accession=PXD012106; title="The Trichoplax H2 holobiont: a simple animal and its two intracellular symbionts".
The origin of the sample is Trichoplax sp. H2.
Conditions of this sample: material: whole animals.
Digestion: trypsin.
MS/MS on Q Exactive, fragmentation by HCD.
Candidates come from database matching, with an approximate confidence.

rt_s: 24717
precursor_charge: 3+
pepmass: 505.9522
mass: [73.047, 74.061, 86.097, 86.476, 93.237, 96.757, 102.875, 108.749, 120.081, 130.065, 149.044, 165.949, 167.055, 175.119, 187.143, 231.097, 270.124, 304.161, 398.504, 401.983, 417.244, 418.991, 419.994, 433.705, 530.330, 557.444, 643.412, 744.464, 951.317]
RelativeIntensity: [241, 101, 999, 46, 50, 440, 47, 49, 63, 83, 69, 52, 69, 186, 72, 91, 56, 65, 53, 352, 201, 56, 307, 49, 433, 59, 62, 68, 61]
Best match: EWTELLTILIER, confident, 99%
PTMs: none; Chemical formula: C70H114N16O21; Theoretical neutral mass: 1514.8344 Da; Mass error: +0.2 ppm; Explained intensity: 49%; Protein match: 6-phosphofructokinase (TRIADDRAFT_28803, B3S470); Observed mass: 1514.835 Da
What each peak is:
* 74.061 = imm. T
* 86.097 = imm. L/I
* 175.119 = y1
* 231.097 = internal TE
* 304.161 = y2
* 417.244 = y3
* 530.330 = y4
* 643.412 = y5
* 744.464 = y6